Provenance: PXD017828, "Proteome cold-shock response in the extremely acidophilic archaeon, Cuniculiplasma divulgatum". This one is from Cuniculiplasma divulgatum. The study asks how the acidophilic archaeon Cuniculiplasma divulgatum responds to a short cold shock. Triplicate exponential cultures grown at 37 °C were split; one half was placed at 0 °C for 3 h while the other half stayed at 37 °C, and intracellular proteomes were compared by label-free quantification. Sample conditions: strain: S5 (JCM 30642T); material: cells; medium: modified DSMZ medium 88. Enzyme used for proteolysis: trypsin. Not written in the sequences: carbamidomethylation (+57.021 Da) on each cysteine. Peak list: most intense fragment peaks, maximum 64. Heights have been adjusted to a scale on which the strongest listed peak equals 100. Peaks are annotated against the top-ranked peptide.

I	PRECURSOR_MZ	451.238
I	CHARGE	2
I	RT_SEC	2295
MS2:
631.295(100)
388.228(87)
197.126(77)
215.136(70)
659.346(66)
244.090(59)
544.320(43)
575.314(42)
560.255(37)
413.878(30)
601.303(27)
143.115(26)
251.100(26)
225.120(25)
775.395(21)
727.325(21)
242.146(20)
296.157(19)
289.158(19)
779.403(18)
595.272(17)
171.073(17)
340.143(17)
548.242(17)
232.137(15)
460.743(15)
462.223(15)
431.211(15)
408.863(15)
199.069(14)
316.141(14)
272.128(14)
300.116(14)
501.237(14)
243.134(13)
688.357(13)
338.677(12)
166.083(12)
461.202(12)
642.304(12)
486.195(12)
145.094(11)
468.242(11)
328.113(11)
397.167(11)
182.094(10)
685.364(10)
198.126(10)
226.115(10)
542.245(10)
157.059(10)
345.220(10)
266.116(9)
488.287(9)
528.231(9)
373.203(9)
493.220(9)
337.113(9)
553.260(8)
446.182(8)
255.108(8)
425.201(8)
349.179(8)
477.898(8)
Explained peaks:
289.158,y2
388.228,y3
544.320,y5
659.346,y6
243.134,b2
225.120,b2-H2O
397.167,b4-H2O
215.136,a2
Rank 1: ELDGVVNR (prob. 95%)
Mods: none
Calculated monoisotopic mass: 900.4665 Da
Share of listed intensity explained: 25%
Bond coverage: 4 of 7
Source protein: site-specific DNA-methyltransferase (adenine-specific) (CSP5_1437, A0A1N5VP75)
Observed mass: 900.461 Da